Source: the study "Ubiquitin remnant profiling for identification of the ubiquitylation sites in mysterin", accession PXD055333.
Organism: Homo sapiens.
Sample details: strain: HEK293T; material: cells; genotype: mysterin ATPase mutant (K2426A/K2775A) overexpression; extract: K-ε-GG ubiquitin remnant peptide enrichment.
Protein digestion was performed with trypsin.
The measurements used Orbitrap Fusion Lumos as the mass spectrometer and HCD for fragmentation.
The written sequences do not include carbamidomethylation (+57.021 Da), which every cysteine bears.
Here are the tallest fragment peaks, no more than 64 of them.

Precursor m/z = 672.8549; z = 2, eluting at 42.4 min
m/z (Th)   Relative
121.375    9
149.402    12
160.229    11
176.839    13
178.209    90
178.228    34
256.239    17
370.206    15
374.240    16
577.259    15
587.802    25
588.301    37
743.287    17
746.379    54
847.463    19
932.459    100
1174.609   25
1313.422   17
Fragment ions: 587.802: y8^2, 746.379: y6, 932.459: y7, 1174.609: y8
Ranking:
- AVK(gg)WSQQVER	very likely
Modifications: a diglycine remnant of ubiquitin on K3
Monoisotopic mass: 1343.6946 Da
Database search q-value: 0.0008
From protein: Transmembrane protein 41B (TMEM41B, Q5BJD5)
Protein positions: 183-192
Protein's organism: Homo sapiens
Observed mass: 1343.695 Da